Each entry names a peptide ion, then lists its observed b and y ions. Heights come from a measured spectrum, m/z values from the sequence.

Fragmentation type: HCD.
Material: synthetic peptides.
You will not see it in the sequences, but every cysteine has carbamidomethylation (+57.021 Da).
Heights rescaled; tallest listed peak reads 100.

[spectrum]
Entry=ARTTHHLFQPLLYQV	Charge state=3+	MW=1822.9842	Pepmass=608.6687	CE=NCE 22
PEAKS
118.086 (Intensität 5.0) [y1],
246.145 (Intensität 10.0) [y2],
409.208 (Intensität 6.0) [y3],
546.789 (Intensität 11.0) [b9(2+)],
595.315 (Intensität 2.0) [b10(2+)],
651.857 (Intensität 34.0) [b11(2+)],
708.399 (Intensität 100.0) [b12(2+)],
789.931 (Intensität 38.0) [b13(2+)],
853.960 (Intensität 17.0) [b14(2+)],
1092.570 (Intensität 1.0) [b9]

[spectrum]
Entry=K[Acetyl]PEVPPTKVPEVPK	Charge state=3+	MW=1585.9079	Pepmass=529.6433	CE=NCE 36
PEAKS
147.113 (Intensität 24.0) [y1],
199.108 (Intensität 12.0) [b3(2+)],
244.166 (Intensität 100.0) [y2],
268.166 (Intensität 28.0) [b2],
285.168 (Intensität 5.0) [y5(2+)],
297.168 (Intensität 2.0) [b5(2+)],
343.234 (Intensität 12.0) [y3],
397.208 (Intensität 27.0) [b3],
472.277 (Intensität 5.0) [y4],
496.277 (Intensität 62.0) [b4],
497.800 (Intensität 7.0) [y9(2+)],
509.800 (Intensität 5.0) [b9(2+)],
546.327 (Intensität 64.0) [y10(2+)],
569.329 (Intensität 59.0) [y5],
593.329 (Intensität 11.0) [b5],
622.848 (Intensität 2.0) [b11(2+)],
660.382 (Intensität 2.0) [y12(2+)],
668.398 (Intensität 13.0) [y6],
690.382 (Intensität 2.0) [b6],
708.909 (Intensität 9.0) [y13(2+)],
791.430 (Intensität 13.0) [b7],
796.493 (Intensität 8.0) [y7],
897.540 (Intensität 7.0) [y8],
919.525 (Intensität 4.0) [b8],
994.593 (Intensität 13.0) [y9],
1018.593 (Intensität 5.0) [b9],
1091.646 (Intensität 24.0) [y10]

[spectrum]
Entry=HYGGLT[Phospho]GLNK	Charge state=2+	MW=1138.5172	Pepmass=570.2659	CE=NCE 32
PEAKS
147.113 (Intensität 41.0) [y1],
261.156 (Intensität 41.0) [y2],
301.130 (Intensität 100.0) [b2],
358.151 (Intensität 5.0) [b3],
431.261 (Intensität 22.0) [y4],
528.257 (Intensität 11.0) [b5],
782.381 (Intensität 16.0) [y7],
839.402 (Intensität 18.0) [y8],
1002.466 (Intensität 16.0) [y9]

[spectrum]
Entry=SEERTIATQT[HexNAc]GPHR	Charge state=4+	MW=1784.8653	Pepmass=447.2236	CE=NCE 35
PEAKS
175.119 (Intensität 59.0) [y1],
205.119 (Intensität 17.0) [y3(2+)],
217.082 (Intensität 21.0) [b2],
233.630 (Intensität 18.0) [y4(2+)],
302.140 (Intensität 4.0) [b5(2+)],
312.178 (Intensität 16.0) [y2],
358.682 (Intensität 2.0) [b6(2+)],
394.201 (Intensität 3.0) [b7(2+)],
395.207 (Intensität 10.0) [y9(3+)],
409.231 (Intensität 46.0) [y3],
444.725 (Intensität 11.0) [b8(2+)],
466.252 (Intensität 100.0) [y4],
502.226 (Intensität 14.0) [b4],
603.273 (Intensität 49.0) [b5],
716.357 (Intensität 51.0) [b6],
787.394 (Intensität 78.0) [b7],
888.442 (Intensität 26.0) [b8],
1016.501 (Intensität 11.0) [b9]

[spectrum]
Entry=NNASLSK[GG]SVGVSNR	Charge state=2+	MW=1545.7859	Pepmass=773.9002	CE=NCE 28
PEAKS
175.119 (Intensität 9.0) [y1],
229.093 (Intensität 48.0) [b2],
289.162 (Intensität 10.0) [y2],
300.130 (Intensität 42.0) [b3],
376.194 (Intensität 57.0) [y3],
387.162 (Intensität 19.0) [b4],
475.262 (Intensität 15.0) [y4],
500.246 (Intensität 5.0) [b5],
524.281 (Intensität 6.0) [y9(2+)],
532.284 (Intensität 75.0) [y5],
587.278 (Intensität 5.0) [b6],
624.339 (Intensität 10.0) [y11(2+)],
631.352 (Intensität 27.0) [y6],
659.857 (Intensität 16.0) [y12(2+)],
716.879 (Intensität 44.0) [y13(2+)],
718.384 (Intensität 76.0) [y7],
829.416 (Intensität 7.0) [b7],
960.522 (Intensität 36.0) [y8],
1015.517 (Intensität 8.0) [b9],
1047.554 (Intensität 100.0) [y9],
1160.638 (Intensität 41.0) [y10],
1171.607 (Intensität 16.0) [b11],
1247.670 (Intensität 68.0) [y11],
1318.707 (Intensität 18.0) [y12]

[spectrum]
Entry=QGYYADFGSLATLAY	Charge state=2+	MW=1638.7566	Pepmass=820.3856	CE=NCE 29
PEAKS
182.081 (Intensität 100.0) [y1],
186.087 (Intensität 12.2) [b2],
253.118 (Intensität 83.3) [y2],
349.151 (Intensität 31.1) [b3],
366.202 (Intensität 12.2) [y3],
583.251 (Intensität 11.1) [b5],
698.278 (Intensität 26.7) [b6],
845.346 (Intensität 15.6) [b7],
902.368 (Intensität 13.3) [b8],
989.400 (Intensität 61.1) [b9],
1102.484 (Intensität 31.1) [b10],
1173.521 (Intensität 32.2) [b11],
1274.569 (Intensität 28.9) [b12]

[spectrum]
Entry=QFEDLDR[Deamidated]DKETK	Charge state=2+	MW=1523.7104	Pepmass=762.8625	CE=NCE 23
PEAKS
147.113 (Intensität 27.0) [y1],
248.160 (Intensität 100.0) [y2],
276.134 (Intensität 55.0) [b2],
377.203 (Intensität 22.0) [y3],
405.177 (Intensität 24.0) [b3],
503.264 (Intensität 35.0) [y8(2+)],
505.298 (Intensität 63.0) [y4],
520.204 (Intensität 34.0) [b4],
620.325 (Intensität 42.0) [y5],
625.299 (Intensität 27.0) [y10(2+)],
689.810 (Intensität 13.0) [b11(2+)],
698.833 (Intensität 34.0) [y11(2+)],
748.315 (Intensität 27.0) [b6],
777.410 (Intensität 54.0) [y6],
892.437 (Intensität 35.0) [y7],
1005.521 (Intensität 30.0) [y8],
1020.427 (Intensität 11.0) [b8],
1120.548 (Intensität 33.0) [y9],
1249.591 (Intensität 50.0) [y10],
1277.564 (Intensität 30.0) [b10],
1378.612 (Intensität 9.0) [b11]

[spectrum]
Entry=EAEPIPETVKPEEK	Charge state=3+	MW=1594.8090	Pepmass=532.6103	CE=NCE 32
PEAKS
147.113 (Intensität 3.0) [y1],
201.087 (Intensität 7.0) [b2],
276.155 (Intensität 5.0) [y2],
330.130 (Intensität 1.0) [b3],
415.735 (Intensität 2.0) [y7(2+)],
480.256 (Intensität 3.0) [y8(2+)],
502.251 (Intensität 10.0) [y4],
528.782 (Intensität 100.0) [y9(2+)],
585.324 (Intensität 5.0) [y10(2+)],
630.346 (Intensität 5.0) [y5],
633.851 (Intensität 5.0) [y11(2+)],
729.414 (Intensität 2.0) [y6],
830.462 (Intensität 9.0) [y7],
959.504 (Intensität 3.0) [y8],
1056.557 (Intensität 20.0) [y9]

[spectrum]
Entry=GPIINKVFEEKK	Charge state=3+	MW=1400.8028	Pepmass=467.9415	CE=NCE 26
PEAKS
147.113 (Intensität 12.0) [y1],
155.081 (Intensität 42.0) [b2],
268.166 (Intensität 19.0) [b3],
275.208 (Intensität 8.0) [y2],
312.197 (Intensität 2.0) [b6(2+)],
340.684 (Intensität 5.0) [y5(2+)],
361.732 (Intensität 2.0) [b7(2+)],
381.250 (Intensität 3.0) [b4],
390.219 (Intensität 3.0) [y6(2+)],
404.250 (Intensität 5.0) [y3],
454.266 (Intensität 5.0) [y7(2+)],
495.293 (Intensität 1.0) [b5],
511.287 (Intensität 31.0) [y8(2+)],
533.293 (Intensität 8.0) [y4],
564.308 (Intensität 1.0) [b10(2+)],
567.830 (Intensität 100.0) [y9(2+)],
623.388 (Intensität 5.0) [b6],
624.372 (Intensität 100.0) [y10(2+)],
628.356 (Intensität 3.0) [b11(2+)],
672.898 (Intensität 2.0) [y11(2+)],
680.361 (Intensität 22.0) [y5],
722.456 (Intensität 3.0) [b7],
779.430 (Intensität 7.0) [y6],
907.525 (Intensität 3.0) [y7],
1021.568 (Intensität 3.0) [y8]

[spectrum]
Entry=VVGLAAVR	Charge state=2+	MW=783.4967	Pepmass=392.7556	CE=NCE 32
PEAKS
175.119 (Intensität 21.0) [y1],
199.144 (Intensität 11.0) [b2],
256.166 (Intensität 8.0) [b3],
274.187 (Intensität 2.0) [y2],
345.224 (Intensität 4.0) [y3],
416.262 (Intensität 16.0) [y4],
529.346 (Intensität 9.0) [y5],
586.367 (Intensität 100.0) [y6],
685.436 (Intensität 16.0) [y7]

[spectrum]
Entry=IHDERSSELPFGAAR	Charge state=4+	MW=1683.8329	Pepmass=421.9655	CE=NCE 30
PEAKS
159.100 (Intensität 1.0) [y3(2+)],
175.119 (Intensität 14.0) [y1],
246.156 (Intensität 11.0) [y2],
251.150 (Intensität 15.0) [b2],
309.672 (Intensität 10.0) [y6(2+)],
317.193 (Intensität 9.0) [y3],
366.177 (Intensität 2.0) [b3],
374.215 (Intensität 96.0) [y4],
413.196 (Intensität 4.0) [b7(2+)],
477.717 (Intensität 100.0) [b8(2+)],
504.248 (Intensität 1.0) [b14(3+)],
521.283 (Intensität 40.0) [y5],
534.259 (Intensität 54.0) [b9(2+)],
582.786 (Intensität 1.0) [b10(2+)],
618.336 (Intensität 11.0) [y6],
954.428 (Intensität 37.0) [b8],
1067.512 (Intensität 4.0) [b9]

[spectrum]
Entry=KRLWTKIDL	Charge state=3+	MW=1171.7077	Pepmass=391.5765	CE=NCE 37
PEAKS
132.102 (Intensität 100.0) [y1],
247.129 (Intensität 32.3) [y2],
285.203 (Intensität 23.5) [b2],
398.287 (Intensität 11.8) [b3],
407.258 (Intensität 17.6) [b6(2+)],
521.314 (Intensität 14.7) [b8(2+)],
584.367 (Intensität 14.7) [b4],
589.356 (Intensität 17.6) [y5],
685.414 (Intensität 94.1) [b5],
813.509 (Intensität 32.3) [b6]

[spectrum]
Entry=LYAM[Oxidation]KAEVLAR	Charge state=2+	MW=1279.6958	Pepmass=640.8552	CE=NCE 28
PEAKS
175.119 (Intensität 71.0) [y1],
246.156 (Intensität 4.0) [y2],
277.155 (Intensität 29.0) [b2],
348.192 (Intensität 22.0) [b3],
359.240 (Intensität 5.0) [y3],
393.745 (Intensität 3.0) [y7(2+)],
458.309 (Intensität 10.0) [y4],
467.263 (Intensität 21.0) [y8(2+)],
495.227 (Intensität 16.0) [b4],
502.781 (Intensität 100.0) [y9(2+)],
584.313 (Intensität 50.0) [y10(2+)],
587.351 (Intensität 21.0) [y5],
623.322 (Intensität 11.0) [b5],
658.388 (Intensität 61.0) [y6],
694.359 (Intensität 3.0) [b6],
786.483 (Intensität 38.0) [y7],
823.402 (Intensität 3.0) [b7],
933.519 (Intensität 15.0) [y8],
1004.556 (Intensität 29.0) [y9]

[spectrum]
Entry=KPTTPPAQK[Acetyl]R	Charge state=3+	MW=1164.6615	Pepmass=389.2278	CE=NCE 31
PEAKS
175.119 (Intensität 21.0) [y1],
226.155 (Intensität 13.0) [b2],
263.155 (Intensität 11.0) [b5(2+)],
321.190 (Intensität 13.0) [y5(2+)],
327.203 (Intensität 14.0) [b3],
345.224 (Intensität 29.0) [y2],
369.716 (Intensität 13.0) [y6(2+)],
411.229 (Intensität 8.0) [b8(2+)],
428.250 (Intensität 100.0) [b4],
473.283 (Intensität 84.0) [y3],
525.303 (Intensität 36.0) [b5],
544.320 (Intensität 78.0) [y4],
641.373 (Intensität 70.0) [y5],
693.393 (Intensität 5.0) [b7],
738.426 (Intensität 4.0) [y6]